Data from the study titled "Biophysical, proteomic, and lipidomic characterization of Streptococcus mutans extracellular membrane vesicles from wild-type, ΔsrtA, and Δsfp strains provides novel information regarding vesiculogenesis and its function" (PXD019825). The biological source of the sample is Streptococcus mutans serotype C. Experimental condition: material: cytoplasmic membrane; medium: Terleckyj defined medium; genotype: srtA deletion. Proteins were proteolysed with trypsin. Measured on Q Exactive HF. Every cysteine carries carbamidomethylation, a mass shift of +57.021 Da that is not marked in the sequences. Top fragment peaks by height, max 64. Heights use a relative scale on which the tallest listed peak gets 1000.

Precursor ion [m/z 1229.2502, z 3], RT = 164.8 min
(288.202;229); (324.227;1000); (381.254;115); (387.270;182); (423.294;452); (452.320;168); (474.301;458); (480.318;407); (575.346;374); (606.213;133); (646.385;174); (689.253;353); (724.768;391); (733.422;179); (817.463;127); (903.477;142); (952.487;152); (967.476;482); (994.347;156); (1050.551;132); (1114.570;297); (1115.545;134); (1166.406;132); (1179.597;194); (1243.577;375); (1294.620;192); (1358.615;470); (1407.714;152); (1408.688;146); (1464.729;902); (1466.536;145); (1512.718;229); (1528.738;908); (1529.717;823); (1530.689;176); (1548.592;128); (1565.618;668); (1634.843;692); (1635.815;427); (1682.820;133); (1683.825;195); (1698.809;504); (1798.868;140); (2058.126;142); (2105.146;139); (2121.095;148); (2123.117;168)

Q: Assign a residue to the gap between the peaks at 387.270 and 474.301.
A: The gap is 87.031, which matches serine (S), residue mass 87.032.

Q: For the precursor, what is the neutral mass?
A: First m/z − 1.00728, then × 3: 3684.729 Da.

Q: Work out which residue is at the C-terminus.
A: That is arginine (R).

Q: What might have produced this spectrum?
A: WAGMCGEMAGDQTAVPLLVGIGLDEFSM(ox)SATSVLR
Estimated confidence: near certain
Not ruled out: n/a

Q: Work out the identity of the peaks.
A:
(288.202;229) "y2"; (324.227;1000) "internal PLL"; (381.254;115) "unassigned"; (387.270;182) "y3"; (423.294;452) "internal VPLL"; (452.320;168) "unassigned"; (474.301;458) "y4"; (480.318;407) "internal PLLVG"; (575.346;374) "y5"; (606.213;133) "b5"; (646.385;174) "y6"; (689.253;353) "unassigned"; (724.768;391) "unassigned"; (733.422;179) "y7"; (817.463;127) "unassigned"; (903.477;142) "unassigned"; (952.487;152) "unassigned"; (967.476;482) "y9"; (994.347;156) "b9"; (1050.551;132) "y10-CH4SO"; (1114.570;297) "y10"; (1115.545;134) "unassigned"; (1166.406;132) "b11"; (1179.597;194) "y11-CH4SO"; (1243.577;375) "y11"; (1294.620;192) "y12-CH4SO"; (1358.615;470) "y12"; (1407.714;152) "unassigned"; (1408.688;146) "unassigned"; (1464.729;902) "y14-CH4SO"; (1466.536;145) "b14"; (1512.718;229) "unassigned"; (1528.738;908) "y14"; (1529.717;823) "unassigned"; (1530.689;176) "unassigned"; (1548.592;128) "b15-NH3"; (1565.618;668) "b15"; (1634.843;692) "unassigned"; (1635.815;427) "unassigned"; (1682.820;133) "unassigned"; (1683.825;195) "unassigned"; (1698.809;504) "y16"; (1798.868;140) "unassigned"; (2058.126;142) "unassigned"; (2105.146;139) "unassigned"; (2121.095;148) "y20"; (2123.117;168) "unassigned"